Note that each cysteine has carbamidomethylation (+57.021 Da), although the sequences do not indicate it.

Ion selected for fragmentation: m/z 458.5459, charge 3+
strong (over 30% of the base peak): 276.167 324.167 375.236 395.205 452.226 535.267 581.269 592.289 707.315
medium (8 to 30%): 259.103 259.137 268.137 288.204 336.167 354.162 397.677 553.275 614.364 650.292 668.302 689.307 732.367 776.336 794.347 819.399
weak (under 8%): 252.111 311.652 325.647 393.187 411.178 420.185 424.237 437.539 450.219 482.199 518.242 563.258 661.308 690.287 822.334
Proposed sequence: SHVAGESNGCVTR (secure)
Monoisotopic mass: 1372.6154 Da
Precursor error: +0.4 ppm
Explained intensity: 74%
Bonds covered: 9 of 12
From protein: Uncharacterized protein (MXAN_7134, Q1CWH6)
Taxon: Myxococcus xanthus
Neutral mass: 1372.616 Da
Order not shown by the fragments: S1-V3, T12-R13
Ions assigned: 375.236 y3 | 276.167 y2 | 535.267 y4 | 592.289 y5 | 581.269 b6 | 324.167 b3 | 452.226 b5 | 395.205 b4 | 268.137 y4++ | 553.275 a6 | 650.292 b7-H2O | 259.137 y2-NH3 | 668.302 b7 | 776.336 y7-NH3 | 689.307 y6-NH3 | 259.103 int(SNG) | 411.178 b9-H2O++ | 325.647 b7-H2O++ | 518.242 y4-NH3 | 822.334 b9-NH3 | 420.185 b9++ | 563.258 b6-H2O

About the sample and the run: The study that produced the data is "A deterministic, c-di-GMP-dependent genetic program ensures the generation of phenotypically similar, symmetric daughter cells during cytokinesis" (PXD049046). The material is from Myxococcus xanthus. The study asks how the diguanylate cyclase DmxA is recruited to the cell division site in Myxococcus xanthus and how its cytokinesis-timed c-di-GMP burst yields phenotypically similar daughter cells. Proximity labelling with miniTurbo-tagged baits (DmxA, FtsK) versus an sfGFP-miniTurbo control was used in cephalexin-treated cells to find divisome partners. Sample conditions: material: cells; treatment: biotin 100 µM and cephalexin 35 µg/ml; time: 4 h; medium: 1% CTT liquid medium; extract: streptavidin enrichment of biotinylated proteins, on-bead tryptic digest. Digestion enzyme: trypsin. These are HCD spectra acquired on Orbitrap Exploris 480.